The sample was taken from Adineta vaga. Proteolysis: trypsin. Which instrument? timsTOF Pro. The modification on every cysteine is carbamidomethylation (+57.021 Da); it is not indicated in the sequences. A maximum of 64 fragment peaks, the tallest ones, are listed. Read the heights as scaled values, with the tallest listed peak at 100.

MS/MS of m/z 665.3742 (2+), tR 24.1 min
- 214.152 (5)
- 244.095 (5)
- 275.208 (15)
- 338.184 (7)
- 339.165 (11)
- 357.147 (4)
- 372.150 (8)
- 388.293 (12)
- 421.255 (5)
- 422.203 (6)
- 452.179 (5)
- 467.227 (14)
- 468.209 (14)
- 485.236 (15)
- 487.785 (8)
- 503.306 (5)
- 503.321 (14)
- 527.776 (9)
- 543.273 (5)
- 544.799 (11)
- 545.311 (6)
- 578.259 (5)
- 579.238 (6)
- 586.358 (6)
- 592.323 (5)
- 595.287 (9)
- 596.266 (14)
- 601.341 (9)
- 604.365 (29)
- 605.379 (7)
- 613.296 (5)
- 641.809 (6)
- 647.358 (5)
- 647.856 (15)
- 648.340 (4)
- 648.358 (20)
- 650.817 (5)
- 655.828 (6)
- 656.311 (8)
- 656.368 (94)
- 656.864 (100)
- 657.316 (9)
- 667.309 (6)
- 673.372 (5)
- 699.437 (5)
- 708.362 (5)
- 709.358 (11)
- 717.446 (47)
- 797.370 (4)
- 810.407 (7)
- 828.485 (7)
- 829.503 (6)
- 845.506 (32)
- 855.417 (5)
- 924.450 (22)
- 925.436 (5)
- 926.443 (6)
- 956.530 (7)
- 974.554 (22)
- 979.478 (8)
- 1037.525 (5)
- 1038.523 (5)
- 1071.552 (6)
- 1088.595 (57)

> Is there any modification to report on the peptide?
Nope.

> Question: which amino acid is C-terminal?
K = lysine.

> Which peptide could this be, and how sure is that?
QINEQLTDIKK (confident, 99%)

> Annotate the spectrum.
214.152: a2
244.095: int NE
275.208: y2
338.184: b3-H2O
339.165: b3-NH3
372.150: int NEQ
388.293: y3
467.227: b4-H2O
468.209: b4-NH3
485.236: b4
487.785: y8^2
503.321: y4
544.799: y9^2
586.358: y5-H2O
592.323: b10^2
595.287: b5-H2O
596.266: b5-NH3
601.341: y10^2
604.365: y5
613.296: b5
656.368: p-H2O^2
656.864: p-NH3^2
699.437: y6-H2O
708.362: b6-H2O
709.358: b6-NH3
717.446: y6
810.407: b7-NH3
828.485: y7-NH3
845.506: y7
924.450: b8-H2O
925.436: b8-NH3
926.443: b8-NH3+i
956.530: y8-H2O
974.554: y8
1037.525: b9-H2O
1038.523: b9-NH3
1071.552: y9-NH3
1088.595: y9

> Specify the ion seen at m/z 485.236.
Ion: b4. m/z: 485.236. Corresponds to the first 4 residues (QINE), charge 1+.

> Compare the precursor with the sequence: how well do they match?
Compared with the calculated m/z (665.3723), the error amounts to +2.9 ppm.

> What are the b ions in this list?
b4, b5 and b10.

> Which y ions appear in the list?
y2, y3, y4, y5, y6, y7, y8, y9 and y10.